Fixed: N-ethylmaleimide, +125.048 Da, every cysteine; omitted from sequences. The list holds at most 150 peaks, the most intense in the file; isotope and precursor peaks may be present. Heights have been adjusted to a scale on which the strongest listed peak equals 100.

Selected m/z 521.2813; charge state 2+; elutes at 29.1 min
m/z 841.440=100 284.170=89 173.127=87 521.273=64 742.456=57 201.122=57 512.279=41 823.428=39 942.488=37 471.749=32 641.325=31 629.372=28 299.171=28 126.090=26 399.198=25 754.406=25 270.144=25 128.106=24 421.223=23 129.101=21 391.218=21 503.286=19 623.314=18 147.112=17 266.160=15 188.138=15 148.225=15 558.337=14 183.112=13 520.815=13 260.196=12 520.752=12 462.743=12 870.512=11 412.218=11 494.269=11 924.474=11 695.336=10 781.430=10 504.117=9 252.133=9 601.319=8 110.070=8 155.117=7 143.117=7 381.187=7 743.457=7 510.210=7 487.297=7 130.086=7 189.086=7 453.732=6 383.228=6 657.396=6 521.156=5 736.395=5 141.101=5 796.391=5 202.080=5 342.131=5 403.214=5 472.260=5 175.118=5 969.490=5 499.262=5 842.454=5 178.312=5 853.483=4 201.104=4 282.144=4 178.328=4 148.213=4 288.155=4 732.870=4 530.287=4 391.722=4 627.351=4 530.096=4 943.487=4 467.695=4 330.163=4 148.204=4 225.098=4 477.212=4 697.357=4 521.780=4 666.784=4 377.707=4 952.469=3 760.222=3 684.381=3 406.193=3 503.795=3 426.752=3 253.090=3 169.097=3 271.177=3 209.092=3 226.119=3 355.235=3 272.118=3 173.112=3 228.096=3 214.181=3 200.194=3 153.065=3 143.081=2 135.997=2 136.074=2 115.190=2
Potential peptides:
  VTSLEIN(deam)HK, probability 99%
PTMs: deamidation on N7
Chemical formula: C45H76N12O16
Mass error: -2.1 ppm
Explained intensity: 56%
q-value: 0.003
Measured neutral mass: 1040.548 Da
Interpreted peaks: 110.070 [immonium H]; 129.101 [y1-H2O]; 130.086 [y1-NH3]; 147.112 [y1]; 173.127 [a2]; 183.112 [b2-H2O]; 189.086 [int TS]; 201.122 [b2]; 225.098 [int N(deam)H-CO]; 253.090 [int N(deam)H]; 266.160 [y2-H2O]; 270.144 [b3-H2O]; 284.170 [y2]; 288.155 [b3]; 330.163 [int SLE]; 377.707 [y6^2]; 381.187 [y3-H2O]; 383.228 [b4-H2O]; 399.198 [y3]; 412.218 [y7-H2O^2]; 421.223 [y7^2]; 462.743 [y8-H2O^2]; 471.749 [y8^2]; 494.269 [y4-H2O]; 512.279 [y4]; 623.314 [y5-H2O]; 641.325 [y5]; 736.395 [y6-H2O]; 754.406 [y6]; 823.428 [y7-H2O]; 841.440 [y7]; 924.474 [y8-H2O]; 942.488 [y8]; 943.487 [y8 13C]

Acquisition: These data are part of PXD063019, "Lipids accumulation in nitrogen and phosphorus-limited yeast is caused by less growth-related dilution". Species listed for the study: Yarrowia lipolytica and Rhodotorula toruloides. The sample: strain: IFO0880; material: cells; method: label-free data-dependent acquisition, Orbitrap Fusion Lumos. Peptides were generated by digestion with trypsin. The spectra were recorded with HCD fragmentation.